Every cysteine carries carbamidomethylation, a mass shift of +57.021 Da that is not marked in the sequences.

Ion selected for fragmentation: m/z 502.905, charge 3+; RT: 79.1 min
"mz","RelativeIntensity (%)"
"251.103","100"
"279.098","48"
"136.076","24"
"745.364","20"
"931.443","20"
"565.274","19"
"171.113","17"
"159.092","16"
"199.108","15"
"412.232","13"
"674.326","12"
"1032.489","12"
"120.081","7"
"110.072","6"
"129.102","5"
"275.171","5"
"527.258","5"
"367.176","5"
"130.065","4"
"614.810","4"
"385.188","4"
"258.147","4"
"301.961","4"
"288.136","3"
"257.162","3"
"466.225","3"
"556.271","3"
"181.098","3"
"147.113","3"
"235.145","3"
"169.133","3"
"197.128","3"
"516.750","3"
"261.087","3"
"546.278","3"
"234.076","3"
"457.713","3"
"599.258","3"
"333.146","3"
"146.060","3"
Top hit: N(+0.98)YVPTWAFDHQK 98%
Modified residues: deamidation on N1; Formula: C71H95N17O20; Share of listed intensity explained: 94%; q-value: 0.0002; Protein: Xyloglucan endotransglucosylase/hydrolase protein 4 (XTH4, Q39099); Neutral mass: 1505.693 Da
Peaks accounted for: y1 (147.113), y2 (275.171), y3 (412.232), y4 (527.258), y5 (674.326), y6 (745.364), y7 (931.443), y7^2 (466.225), y8 (1032.489), y8^2 (516.750), y9^2 (565.274), y10^2 (614.810), b2 (279.098), y1-H2O (129.102), y2-H2O (257.162), y2-NH3 (258.147), y7-NH3^2 (457.713), y9-H2O^2 (556.271), b2-H2O (261.087), a2 (251.103), int VP-CO (169.133), int PT-CO (171.113), int PT-H2O (181.098), int VP (197.128), int PT (199.108), int TW (288.136), int PTW-H2O (367.176), int PTW (385.188), H immonium (110.072), F immonium (120.081), Y immonium (136.076), W immonium (159.092)

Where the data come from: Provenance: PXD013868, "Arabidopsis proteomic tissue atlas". The biological material was derived from Arabidopsis thaliana. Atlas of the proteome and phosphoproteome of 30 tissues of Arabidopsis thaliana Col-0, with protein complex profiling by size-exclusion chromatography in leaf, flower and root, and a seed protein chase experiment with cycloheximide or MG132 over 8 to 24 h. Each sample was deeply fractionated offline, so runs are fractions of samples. The sample: strain: Columbia-0; genotype: wild type. The protease used was trypsin. Tandem mass spectra were obtained on Q Exactive HF by means of HCD fragmentation.